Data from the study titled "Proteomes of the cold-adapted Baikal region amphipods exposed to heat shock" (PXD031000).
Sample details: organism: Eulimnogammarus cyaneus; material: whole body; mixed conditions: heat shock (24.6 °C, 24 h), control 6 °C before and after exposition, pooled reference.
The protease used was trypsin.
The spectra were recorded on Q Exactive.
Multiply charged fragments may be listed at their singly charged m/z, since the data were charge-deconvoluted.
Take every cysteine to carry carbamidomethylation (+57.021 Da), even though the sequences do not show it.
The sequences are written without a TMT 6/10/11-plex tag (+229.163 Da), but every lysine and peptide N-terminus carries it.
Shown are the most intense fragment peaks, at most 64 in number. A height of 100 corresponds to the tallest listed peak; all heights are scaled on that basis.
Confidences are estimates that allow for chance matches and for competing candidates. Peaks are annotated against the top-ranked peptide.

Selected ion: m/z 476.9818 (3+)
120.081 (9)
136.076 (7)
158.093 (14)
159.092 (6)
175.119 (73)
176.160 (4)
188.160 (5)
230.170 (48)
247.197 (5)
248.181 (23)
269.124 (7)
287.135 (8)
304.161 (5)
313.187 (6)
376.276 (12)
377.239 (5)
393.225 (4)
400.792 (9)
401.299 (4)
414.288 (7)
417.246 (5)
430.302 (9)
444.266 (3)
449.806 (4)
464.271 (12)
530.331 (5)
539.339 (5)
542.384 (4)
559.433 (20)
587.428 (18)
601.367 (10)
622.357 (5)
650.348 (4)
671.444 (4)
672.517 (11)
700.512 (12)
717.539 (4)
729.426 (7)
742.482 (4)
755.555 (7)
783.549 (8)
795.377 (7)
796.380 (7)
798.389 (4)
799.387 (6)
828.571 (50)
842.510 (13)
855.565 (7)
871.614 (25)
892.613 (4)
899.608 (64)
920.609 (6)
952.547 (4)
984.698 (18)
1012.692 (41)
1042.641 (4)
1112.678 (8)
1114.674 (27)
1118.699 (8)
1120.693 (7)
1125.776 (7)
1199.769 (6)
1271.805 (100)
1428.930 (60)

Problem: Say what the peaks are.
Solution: [(175.119, "y1"), (304.161, "y2"), (417.246, "y3"), (530.331, "y4"), (601.367, "y5"), (729.426, "y6"), (842.510, "y7"), (587.428, "b1"), (700.512, "b2"), (828.571, "b3"), (899.608, "b4"), (1012.692, "b5"), (1125.776, "b6"), (158.093, "y1-17"), (287.135, "y2-17"), (559.433, "a1"), (672.517, "a2"), (871.614, "a4"), (984.698, "a5"), (1428.930, "precursor"), (313.187, "internal LQA"), (230.170, "tag ion")]

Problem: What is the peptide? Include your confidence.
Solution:
* KLQALIER (confidence 0.99)

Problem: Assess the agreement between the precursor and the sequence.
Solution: Using the theoretical m/z of 476.9816, one obtains an error of +0.4 ppm.

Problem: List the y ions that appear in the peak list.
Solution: y1, y2, y3, y4, y5, y6 and y7.

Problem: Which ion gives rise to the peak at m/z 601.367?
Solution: The peak at m/z 601.367 is assigned to y5, which represents the last 5 residues (ALIER), charge 1+.